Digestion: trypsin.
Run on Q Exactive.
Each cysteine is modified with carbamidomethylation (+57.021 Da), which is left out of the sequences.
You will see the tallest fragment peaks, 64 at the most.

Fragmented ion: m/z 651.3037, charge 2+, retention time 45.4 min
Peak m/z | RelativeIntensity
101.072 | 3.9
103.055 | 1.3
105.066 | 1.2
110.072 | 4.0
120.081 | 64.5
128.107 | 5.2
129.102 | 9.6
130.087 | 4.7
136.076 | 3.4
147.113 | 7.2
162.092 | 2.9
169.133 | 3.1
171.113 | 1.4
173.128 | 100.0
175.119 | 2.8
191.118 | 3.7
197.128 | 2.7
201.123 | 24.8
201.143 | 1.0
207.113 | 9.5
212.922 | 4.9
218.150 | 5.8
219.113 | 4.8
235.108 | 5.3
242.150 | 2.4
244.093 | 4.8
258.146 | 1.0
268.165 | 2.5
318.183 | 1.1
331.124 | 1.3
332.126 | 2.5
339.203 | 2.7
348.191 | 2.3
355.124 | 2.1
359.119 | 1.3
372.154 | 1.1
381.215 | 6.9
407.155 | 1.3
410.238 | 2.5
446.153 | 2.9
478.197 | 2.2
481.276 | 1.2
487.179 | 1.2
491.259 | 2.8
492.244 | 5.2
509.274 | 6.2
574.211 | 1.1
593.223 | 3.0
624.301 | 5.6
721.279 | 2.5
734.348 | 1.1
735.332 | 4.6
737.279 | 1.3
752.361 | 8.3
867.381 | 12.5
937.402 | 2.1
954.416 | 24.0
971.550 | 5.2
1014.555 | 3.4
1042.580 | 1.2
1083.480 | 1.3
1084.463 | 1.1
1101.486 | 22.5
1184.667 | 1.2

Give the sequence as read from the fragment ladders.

Taking the precursor at m/z 651.3037 with its charge of 2+, we get a neutral mass of 1300.593 Da.

The y series goes from the C-terminus, and its starting value is water plus a proton (19.018):
y1 147.113: +128.095 = K
y2 218.150: +71.037 = A
y3 381.215: +163.065 = Y
y4 509.274: +128.059 = Q
y5 624.301: +115.027 = D
y6 752.361: +128.060 = Q
y7 867.381: +115.020 = D
y8 954.416: +87.035 = S
y9 1101.486: +147.070 = F
Gap between the last y ion and the whole peptide (MH+): 200.11 = a gap that fits L/I + S, or T + V (order open)

b series, N-terminal end first, starting from the mass of a proton (1.007):
b2 201.123: +200.116 = a gap that fits L/I + S, or T + V (order open)
b3 348.191: +147.068 = F
b? 1084.463: +736.272 = unidentified residues
From the final b ion to the full peptide (MH+, water subtracted): 199.13 = a gap that fits A + K (order open)

Putting the steps together: (200.116 Da)FSDQDQYAK. This is not a full sequence.

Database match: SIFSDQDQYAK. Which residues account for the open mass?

The gap of 200.116 is SI, calculated 200.116.
The whole peptide comes to 1300.594 Da, against 1300.593 measured.

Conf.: 0.99
Explained peaks:
101.072  imm Q
120.081  imm F
129.102  y1-H2O
130.087  y1-NH3
136.076  imm Y
147.113  y1
173.128  a2
201.123  b2
207.113  int FS-CO
218.150  y2
235.108  int FS
244.093  int DQ
331.124  int SDQ
348.191  b3
359.119  int DQD
372.154  int QDQ
381.215  y3
407.155  int DQY
446.153  int SDQD
478.197  int FSDQ
487.179  int DQDQ
491.259  y4-H2O
492.244  y4-NH3
509.274  y4
624.301  y5
734.348  y6-H2O
735.332  y6-NH3
752.361  y6
867.381  y7
937.402  y8-NH3
954.416  y8
1083.480  y9-H2O
1084.463  b9
1101.486  y9